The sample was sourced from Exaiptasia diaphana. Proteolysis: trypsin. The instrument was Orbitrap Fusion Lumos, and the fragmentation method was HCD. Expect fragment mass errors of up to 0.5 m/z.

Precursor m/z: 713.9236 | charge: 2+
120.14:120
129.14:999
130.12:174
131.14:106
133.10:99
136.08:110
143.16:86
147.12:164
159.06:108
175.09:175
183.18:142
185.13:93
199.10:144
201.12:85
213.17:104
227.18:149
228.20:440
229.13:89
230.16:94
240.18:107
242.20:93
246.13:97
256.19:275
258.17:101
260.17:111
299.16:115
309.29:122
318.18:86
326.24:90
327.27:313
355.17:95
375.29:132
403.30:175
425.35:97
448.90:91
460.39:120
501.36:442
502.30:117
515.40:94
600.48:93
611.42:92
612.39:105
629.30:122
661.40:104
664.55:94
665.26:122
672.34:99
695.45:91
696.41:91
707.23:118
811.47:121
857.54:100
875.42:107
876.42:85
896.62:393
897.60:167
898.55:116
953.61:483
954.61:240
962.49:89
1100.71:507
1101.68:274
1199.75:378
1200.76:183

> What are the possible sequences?
1) VKVFGPGIQPTGVK: very high, 99%

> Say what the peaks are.
129.14  y1-H2O+
1100.71  y11+
953.61  y10+
501.36  y5+
228.20  b2+
896.62  y9+
1199.75  y12+
327.27  b3+
1101.68  y11+ isotope
954.61  y10+ isotope
1200.76  y12+ isotope
897.60  y9+ isotope
147.12  y1+
309.29  b3-H2O+
629.30  y6+
120.14  imm(F)
502.30  y5+ isotope
612.39  y6-NH3+
246.13  y2+
664.55  y13++
600.48  a6+ or y12++
611.42  b6-NH3+ or y6-H2O+
448.90  y9++